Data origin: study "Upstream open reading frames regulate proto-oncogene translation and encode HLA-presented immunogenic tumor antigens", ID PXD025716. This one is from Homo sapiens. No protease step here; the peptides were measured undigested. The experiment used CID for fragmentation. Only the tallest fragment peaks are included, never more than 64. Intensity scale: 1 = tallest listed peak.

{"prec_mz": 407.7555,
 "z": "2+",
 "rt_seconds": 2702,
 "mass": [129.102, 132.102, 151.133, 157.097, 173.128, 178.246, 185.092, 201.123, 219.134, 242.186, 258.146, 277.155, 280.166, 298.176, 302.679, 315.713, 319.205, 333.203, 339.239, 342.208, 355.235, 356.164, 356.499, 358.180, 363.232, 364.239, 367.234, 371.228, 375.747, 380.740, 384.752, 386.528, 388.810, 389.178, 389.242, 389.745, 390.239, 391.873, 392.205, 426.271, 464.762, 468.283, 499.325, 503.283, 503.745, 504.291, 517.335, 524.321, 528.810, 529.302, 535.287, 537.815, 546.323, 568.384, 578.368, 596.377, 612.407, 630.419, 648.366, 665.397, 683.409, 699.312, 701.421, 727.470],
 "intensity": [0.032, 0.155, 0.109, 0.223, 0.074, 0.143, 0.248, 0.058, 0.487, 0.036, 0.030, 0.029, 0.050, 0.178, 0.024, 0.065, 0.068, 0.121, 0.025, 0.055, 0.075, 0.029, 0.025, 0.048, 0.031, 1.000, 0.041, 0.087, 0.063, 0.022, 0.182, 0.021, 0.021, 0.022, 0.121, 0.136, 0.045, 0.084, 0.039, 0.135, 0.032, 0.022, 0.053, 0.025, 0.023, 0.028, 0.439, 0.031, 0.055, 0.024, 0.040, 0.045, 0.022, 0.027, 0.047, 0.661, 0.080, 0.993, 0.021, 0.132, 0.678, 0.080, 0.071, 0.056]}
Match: SPLKGLSL
Estimated confidence: 0.99
Could also be: n/a
Molecular formula: C37H67N9O11
Monoisotopic mass: 813.4960 Da
Mass error: +0.5 ppm
Share of listed intensity explained: 78%
Ions assigned: 364.239 y7²⁺ | 630.419 y6 | 683.409 b7 | 596.377 b6 | 219.134 y2 | 517.335 y5 | 185.092 b2 | 157.097 a2 | 298.176 b3 | 132.102 y1 | 426.271 b4 | 665.397 b7-H2O | 389.242 y4 | 333.203 b7-H2O²⁺ | 371.228 y4-H2O | 612.407 y6-H2O | 355.235 y7-H2O²⁺ | 315.713 y6²⁺ | 201.123 y2-H2O | 727.470 y7 | 342.208 b7²⁺ | 499.325 y5-H2O | 280.166 b3-H2O | 578.368 b6-H2O | 242.186 int LK | 258.146 int GLS | 568.384 a6 | 339.239 int PLK